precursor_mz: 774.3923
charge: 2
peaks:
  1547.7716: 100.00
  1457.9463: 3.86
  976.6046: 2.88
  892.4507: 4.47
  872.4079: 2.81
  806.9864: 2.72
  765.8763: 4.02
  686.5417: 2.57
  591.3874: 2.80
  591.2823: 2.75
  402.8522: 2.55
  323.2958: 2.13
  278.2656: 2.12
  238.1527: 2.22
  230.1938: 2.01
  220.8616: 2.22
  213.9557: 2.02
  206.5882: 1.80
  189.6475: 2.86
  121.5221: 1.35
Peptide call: KANNDITSITSNGGR [toss-up]
Fragment matches:
591.2823  y6
765.8763  precursor-NH3++
892.4507  y9
1547.7716  precursor

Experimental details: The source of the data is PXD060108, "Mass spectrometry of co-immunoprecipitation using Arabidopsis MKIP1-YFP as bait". Sample: Arabidopsis thaliana. Enzyme used for proteolysis: trypsin. Instrument of acquisition: Q Exactive. Peaks come from MaxQuant's processed lists, in which most multiply charged fragments are given as 1+.